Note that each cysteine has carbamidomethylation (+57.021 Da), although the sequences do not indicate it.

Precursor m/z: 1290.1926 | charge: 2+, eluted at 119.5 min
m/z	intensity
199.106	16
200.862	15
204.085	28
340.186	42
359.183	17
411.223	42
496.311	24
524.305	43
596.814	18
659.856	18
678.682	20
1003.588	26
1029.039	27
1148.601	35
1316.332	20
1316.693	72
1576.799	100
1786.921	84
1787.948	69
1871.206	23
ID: LPELAPTAPLPYPAPEASGPPAVAPR (possible, 60%)
Neutral mass: 2578.371 Da
Interpreted peaks: 1576.799 [y16], 1786.921 [y18], 1316.693 [y14], 524.305 [b5], 340.186 [b3], 411.223 [int(PELA)], 1148.601 [y12], 1003.588 [b10], 496.311 [a5], 199.106 [int(PT)]

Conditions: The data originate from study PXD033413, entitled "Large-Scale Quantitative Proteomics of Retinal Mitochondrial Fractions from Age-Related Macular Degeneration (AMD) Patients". Biological source: Homo sapiens. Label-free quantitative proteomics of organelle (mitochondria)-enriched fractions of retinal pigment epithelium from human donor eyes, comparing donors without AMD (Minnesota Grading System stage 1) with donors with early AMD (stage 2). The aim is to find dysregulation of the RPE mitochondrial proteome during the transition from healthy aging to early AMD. Experimental condition: material: retinal pigment epithelium, organelle-enriched fraction; clinical group: early AMD (Minnesota Grading System stage 2). The peptides result from digestion with trypsin. Spectrometer: Orbitrap Fusion Lumos.